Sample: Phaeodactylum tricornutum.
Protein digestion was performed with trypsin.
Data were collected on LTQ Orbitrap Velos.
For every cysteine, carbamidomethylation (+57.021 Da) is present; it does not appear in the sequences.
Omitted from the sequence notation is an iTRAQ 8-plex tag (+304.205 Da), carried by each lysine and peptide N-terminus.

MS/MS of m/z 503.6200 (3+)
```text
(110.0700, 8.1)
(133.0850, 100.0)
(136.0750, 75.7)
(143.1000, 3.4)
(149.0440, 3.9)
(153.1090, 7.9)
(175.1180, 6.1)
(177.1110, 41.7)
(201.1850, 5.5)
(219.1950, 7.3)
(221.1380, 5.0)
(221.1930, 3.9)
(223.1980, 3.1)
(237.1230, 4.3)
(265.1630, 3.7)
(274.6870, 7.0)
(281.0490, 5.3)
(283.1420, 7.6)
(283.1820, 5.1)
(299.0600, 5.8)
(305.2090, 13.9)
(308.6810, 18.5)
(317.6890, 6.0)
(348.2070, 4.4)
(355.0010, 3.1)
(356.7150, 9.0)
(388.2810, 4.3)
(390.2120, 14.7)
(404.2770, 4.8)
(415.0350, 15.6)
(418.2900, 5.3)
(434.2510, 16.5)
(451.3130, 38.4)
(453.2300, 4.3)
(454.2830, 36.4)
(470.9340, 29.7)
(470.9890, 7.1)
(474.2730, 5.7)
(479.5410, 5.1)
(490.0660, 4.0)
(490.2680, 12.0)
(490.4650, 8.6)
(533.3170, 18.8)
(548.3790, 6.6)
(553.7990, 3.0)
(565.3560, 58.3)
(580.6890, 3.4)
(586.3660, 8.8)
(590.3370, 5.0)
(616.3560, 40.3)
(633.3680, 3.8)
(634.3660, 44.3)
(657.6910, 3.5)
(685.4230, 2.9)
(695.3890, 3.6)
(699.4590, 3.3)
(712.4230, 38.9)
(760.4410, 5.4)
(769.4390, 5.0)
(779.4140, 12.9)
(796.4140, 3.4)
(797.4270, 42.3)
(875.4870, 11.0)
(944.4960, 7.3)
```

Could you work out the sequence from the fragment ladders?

A precursor at m/z 503.6200 with charge 3+ means a neutral mass of 1507.838 Da.

Take water plus a proton (19.018) as the start and read the y series from the C-terminus:
y1 451.3130: +432.2952 = K(+304.21)
y2 565.3560: +114.0430 = N
y3 712.4230: +147.0670 = F
y4 875.4870: +163.0640 = Y
From the last y ion to the whole peptide (MH+): 633.36 = a gap of unknown composition

For the b series, read from the N-terminus and start from a proton (1.007):
b1 434.2510: +433.2437 = E with the terminal +304.21
b2 533.3170: +99.0660 = V
b3 634.3660: +101.0490 = T
b4 797.4270: +163.0610 = Y
b5 944.4960: +147.0690 = F
Remaining mass between the last b ion and MH+ - H2O: 546.34 = a gap that fits K(+304.21) + N (order open)

The matching sequence is EVTYFNK, which has a calculated mass of 1507.850 Da.

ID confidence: 0.99
Annotated peaks: y1 (451.3130), y2 (565.3560), y2²⁺ (283.1820), y3 (712.4230), y3²⁺ (356.7150), y4 (875.4870), b1 (434.2510), b2 (533.3170), b3 (634.3660), b4 (797.4270), b5 (944.4960), b3-H2O (616.3560), b4-H2O (779.4140), imm(Y) (136.0750), tag ion (305.2090)